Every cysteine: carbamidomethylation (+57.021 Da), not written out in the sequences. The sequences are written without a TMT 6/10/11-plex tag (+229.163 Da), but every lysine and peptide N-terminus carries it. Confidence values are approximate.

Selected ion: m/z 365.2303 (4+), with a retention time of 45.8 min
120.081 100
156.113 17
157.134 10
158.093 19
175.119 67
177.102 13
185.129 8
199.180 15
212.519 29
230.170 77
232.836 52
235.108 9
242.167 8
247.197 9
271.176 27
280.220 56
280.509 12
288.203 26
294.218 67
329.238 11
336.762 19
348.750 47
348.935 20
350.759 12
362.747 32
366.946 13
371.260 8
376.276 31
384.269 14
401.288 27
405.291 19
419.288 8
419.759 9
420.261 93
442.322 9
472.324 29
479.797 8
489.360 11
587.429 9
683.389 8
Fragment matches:
  120.081 F immonium
  157.134 int. AI-CO
  158.093 y(1)-NH3
  175.119 y(1)
  185.129 int. AI
  230.170 intact tag
  242.167 b(2) 3+
  271.176 y(2)-NH3
  280.509 b(3) 3+
  288.203 y(2)
  294.218 b(1) 2+
  362.747 b(2) 2+
  401.288 y(3)
  420.261 b(3) 2+
  472.324 y(4)
  587.429 b(1)
Proposed sequence: KHDFAIIR (0.99)
Mods: only the fixed ones; Formula: C62[13C]8H114N16[15N]2O15; Monoisotopic mass: 1456.8920 Da; Precursor error: +0.1 ppm; Explained intensity: 58%; Bonds covered: 7 of 7; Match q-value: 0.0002; From protein: 2-oxoadipate dehydrogenase complex component E1 (Dhtkd1, A2ATU0); Position in protein: 828-835; Taxon: Mus musculus

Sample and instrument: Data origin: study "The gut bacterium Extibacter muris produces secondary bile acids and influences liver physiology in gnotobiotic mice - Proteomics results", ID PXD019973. Sample origin: Mus musculus. Conditions of this sample: material: liver. Enzymatic digestion was performed using trypsin. Instrument = Q Exactive HF.